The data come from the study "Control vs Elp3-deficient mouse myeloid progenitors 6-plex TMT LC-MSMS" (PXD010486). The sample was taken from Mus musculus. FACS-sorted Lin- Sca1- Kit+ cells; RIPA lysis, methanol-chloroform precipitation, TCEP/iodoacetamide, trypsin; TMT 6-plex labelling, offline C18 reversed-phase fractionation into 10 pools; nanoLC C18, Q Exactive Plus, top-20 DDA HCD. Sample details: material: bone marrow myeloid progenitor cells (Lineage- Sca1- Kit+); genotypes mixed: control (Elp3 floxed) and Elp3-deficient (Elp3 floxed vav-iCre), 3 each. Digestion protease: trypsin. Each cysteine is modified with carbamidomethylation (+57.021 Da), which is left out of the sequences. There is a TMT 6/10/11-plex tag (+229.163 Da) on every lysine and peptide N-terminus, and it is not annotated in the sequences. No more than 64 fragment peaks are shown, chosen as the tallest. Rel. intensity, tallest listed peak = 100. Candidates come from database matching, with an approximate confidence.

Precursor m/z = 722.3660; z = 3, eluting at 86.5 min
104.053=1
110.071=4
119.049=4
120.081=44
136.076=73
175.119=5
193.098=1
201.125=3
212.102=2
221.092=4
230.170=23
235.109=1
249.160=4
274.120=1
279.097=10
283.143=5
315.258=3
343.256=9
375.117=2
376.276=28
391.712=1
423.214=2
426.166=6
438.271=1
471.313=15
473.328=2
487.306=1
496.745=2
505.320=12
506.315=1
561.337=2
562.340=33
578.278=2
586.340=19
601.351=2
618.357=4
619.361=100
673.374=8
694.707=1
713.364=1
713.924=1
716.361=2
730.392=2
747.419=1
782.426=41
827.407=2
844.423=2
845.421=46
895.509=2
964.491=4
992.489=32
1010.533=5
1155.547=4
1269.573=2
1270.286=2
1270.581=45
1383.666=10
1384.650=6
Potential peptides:
1. IQN[Deamidated]SGDFYDLYGGEK (confidence 99%)
Formula: C92[13C]8H147N19[15N]2O32 | Theoretical neutral mass: 2164.0730 Da | Error: +1.5 ppm | Share of listed intensity explained: 91% | Backbone bonds with an ion: 14 of 14 | Protein: Tyrosine-protein phosphatase non-receptor type 6 (Ptpn6, P29351) | Protein's organism: Mus musculus | Neutral mass: 2164.076 Da | Order not fixed by the main ion series: none
Peak identities: [(619.361, "y4"), (136.076, "imm(Y)"), (845.421, "b6"), (1270.581, "b9"), (120.081, "imm(F)"), (782.426, "y5"), (562.340, "y3"), (992.489, "b7"), (376.276, "y1"), (230.170, "cleaved tag"), (586.340, "b3"), (471.313, "b2"), (505.320, "y2"), (279.097, "YD internal"), (1383.666, "b10"), (343.256, "b1"), (673.374, "b4"), (426.166, "DFY internal"), (1010.533, "y7"), (221.092, "YG internal"), (964.491, "a7"), (1155.547, "b8"), (315.258, "a1"), (730.392, "b5"), (601.351, "y4-H2O"), (895.509, "y6"), (716.361, "prec-H2O^3"), (827.407, "b6-H2O"), (375.117, "N[Deamidated]SGD internal"), (713.364, "b5-NH3"), (487.306, "y2-H2O"), (391.712, "y5^2"), (193.098, "YG-CO internal")]